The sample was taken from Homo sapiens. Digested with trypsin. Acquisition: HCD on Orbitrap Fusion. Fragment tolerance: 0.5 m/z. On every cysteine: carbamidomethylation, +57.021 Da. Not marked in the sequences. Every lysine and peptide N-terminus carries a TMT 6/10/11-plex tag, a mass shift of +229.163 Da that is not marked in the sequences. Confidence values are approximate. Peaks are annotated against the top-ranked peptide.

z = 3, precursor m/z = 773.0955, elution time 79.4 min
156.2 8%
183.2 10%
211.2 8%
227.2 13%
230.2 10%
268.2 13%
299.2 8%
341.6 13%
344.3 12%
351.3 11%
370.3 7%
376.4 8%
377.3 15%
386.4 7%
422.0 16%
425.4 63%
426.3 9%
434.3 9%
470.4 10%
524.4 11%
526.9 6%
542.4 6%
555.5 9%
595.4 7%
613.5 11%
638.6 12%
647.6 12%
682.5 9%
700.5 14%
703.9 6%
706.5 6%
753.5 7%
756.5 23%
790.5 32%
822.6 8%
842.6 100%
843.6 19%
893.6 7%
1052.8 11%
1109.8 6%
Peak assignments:
156.2: y1
227.2: y2
425.4: y4
524.4: y5
822.6: y8
893.6: y9
344.3: b1
542.4: b3
613.5: b4
700.5: b5
386.4: b6++
842.6: b7
422.0: b7++
470.4: b8++
1052.8: b9
526.9: b9++
1109.8: b10
555.5: b10++
706.5: y7-NH3
682.5: b5-H2O
753.5: b6-H2O
647.6: b12-H2O++
703.9: b13-H2O++
426.3: y4 isotope
843.6: b7 isotope
Assignment: NPTASAAPLGTTLAVQAVPTAH
Chance of being right: 99%
Elemental formula: C99[13C]4H170N27[15N]O32 | Share of listed intensity explained: 68% | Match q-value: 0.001 | Measured neutral mass: 2316.265 Da